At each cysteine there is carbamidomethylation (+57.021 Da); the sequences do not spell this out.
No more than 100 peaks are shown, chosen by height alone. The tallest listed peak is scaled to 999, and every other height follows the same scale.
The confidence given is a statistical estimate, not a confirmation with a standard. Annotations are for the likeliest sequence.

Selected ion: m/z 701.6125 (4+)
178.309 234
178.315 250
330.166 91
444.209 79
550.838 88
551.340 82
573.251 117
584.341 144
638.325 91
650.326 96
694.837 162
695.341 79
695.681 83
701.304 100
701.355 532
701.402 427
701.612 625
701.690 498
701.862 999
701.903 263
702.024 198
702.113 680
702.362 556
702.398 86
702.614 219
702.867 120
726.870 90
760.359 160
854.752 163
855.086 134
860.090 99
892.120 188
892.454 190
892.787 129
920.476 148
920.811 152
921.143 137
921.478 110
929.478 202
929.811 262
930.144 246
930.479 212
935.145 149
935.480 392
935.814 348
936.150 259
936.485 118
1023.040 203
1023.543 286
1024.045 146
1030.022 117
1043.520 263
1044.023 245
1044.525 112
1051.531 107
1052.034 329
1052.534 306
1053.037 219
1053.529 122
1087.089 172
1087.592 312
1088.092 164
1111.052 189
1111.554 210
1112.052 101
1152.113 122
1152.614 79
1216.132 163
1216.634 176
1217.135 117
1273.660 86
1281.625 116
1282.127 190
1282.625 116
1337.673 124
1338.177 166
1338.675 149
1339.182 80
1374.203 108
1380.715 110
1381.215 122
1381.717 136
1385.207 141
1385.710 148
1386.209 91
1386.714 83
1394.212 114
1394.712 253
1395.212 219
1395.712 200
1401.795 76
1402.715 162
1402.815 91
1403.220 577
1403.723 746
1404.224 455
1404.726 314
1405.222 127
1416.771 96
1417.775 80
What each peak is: 444.209 is y7-H2O++, 584.341 is c5+, 638.325 is y10++, 694.837 is z11++, 695.341 is z11++ isotope, 701.612 is prec++++, 701.862 is prec++++ isotope, 702.113 is prec++++ 2nd isotope, 702.362 is prec++++ 3rd isotope, 760.359 is z6+, 892.120 is c22+++, 892.454 is c22+++ isotope, 892.787 is c22+++ 2nd isotope, 935.145 is prec+++, 935.480 is prec+++ isotope, 935.814 is prec+++ 2nd isotope, 936.150 is prec+++ 3rd isotope, 1023.040 is c17++, 1023.543 is c17++ isotope, 1024.045 is c17++ 2nd isotope, 1087.089 is c18++, 1087.592 is c18++ isotope, 1088.092 is c18++ 2nd isotope, 1111.052 is z18++, 1111.554 is z18++ isotope, 1112.052 is z18++ 2nd isotope, 1216.132 is c20++, 1216.634 is c20++ isotope, 1217.135 is c20++ 2nd isotope, 1337.673 is c22++, 1338.177 is c22++ isotope, 1338.675 is c22++ 2nd isotope, 1339.182 is c22++ 3rd isotope, 1416.771 is c12+, 1417.775 is c12+ isotope
Leading candidate: ILNPEEIEKYVAEIEKEKEENEK - 0.99
Precursor error: +1.2 ppm | Matched intensity: 40% | Bonds covered: 7 of 22 | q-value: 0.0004 | Protein: Proteasome subunit alpha type-7 (PSMA7, O14818) | Position in protein: 219-241 | Taxon: Homo sapiens | Measured neutral mass: 2802.421 Da | Stretches of unproven order: I1-E5, E6-A12, I14-E17, N21-E22

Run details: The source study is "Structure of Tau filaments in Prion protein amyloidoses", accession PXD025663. The biological material was derived from Homo sapiens. Experimental condition: material: frontal cortex; clinical group: Alzheimer disease; extract: sarkosyl-insoluble Tau fraction. Proteolytic enzyme: trypsin. Precursors were fragmented using EThcD; instrument: Orbitrap Fusion Lumos.